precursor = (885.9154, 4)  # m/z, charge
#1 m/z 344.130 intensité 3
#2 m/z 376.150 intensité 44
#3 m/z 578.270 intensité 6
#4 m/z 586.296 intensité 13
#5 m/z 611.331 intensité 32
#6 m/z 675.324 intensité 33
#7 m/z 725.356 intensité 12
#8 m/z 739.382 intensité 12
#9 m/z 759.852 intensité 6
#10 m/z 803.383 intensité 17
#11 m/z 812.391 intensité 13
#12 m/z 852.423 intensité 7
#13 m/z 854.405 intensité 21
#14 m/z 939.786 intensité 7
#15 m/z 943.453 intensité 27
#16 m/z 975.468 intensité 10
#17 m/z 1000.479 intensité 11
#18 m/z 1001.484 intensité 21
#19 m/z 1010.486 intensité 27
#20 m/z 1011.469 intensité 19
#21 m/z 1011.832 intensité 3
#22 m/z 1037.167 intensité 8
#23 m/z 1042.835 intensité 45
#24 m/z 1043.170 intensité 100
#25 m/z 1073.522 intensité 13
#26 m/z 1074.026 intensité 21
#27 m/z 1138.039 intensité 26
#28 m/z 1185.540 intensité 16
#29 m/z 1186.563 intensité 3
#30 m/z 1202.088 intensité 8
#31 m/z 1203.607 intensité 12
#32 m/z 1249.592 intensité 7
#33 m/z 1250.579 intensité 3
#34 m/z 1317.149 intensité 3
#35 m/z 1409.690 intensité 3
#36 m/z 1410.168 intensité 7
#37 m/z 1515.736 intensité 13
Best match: DMPAPPDGQTQKEFIDSYFREIYPETFYR
How sure: 90%
Close rivals: nothing close
Precursor error: -0.5 ppm; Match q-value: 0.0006; Measured neutral mass: 3539.632 Da
Labelled peaks:
344.130 → b3
586.296 → y4
812.391 → y6
939.786 → y22^3+
943.453 → y14^2+
975.468 → y7
1010.486 → y24^3+
1042.835 → y25^3+
1043.170 → y25^3+ M+1
1073.522 → y16^2+
1074.026 → y16^2+ M+1
1138.039 → y17^2+
1202.088 → y18^2+

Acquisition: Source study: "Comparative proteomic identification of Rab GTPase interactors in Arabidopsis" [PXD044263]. The specimen is from Arabidopsis thaliana. Recorded for this sample: strain: Col-0; material: roots; treatment: naphthyl acetic acid; dose: 5 µM; time: 3 days after treatment (17 days growth); medium: 0.3x Murashige and Skoog, 1% sucrose, liquid; extract: anti-GFP co-immunoprecipitation of crosslinked microsomes. Protease used: trypsin. Measurements were performed with Q Exactive as the instrument.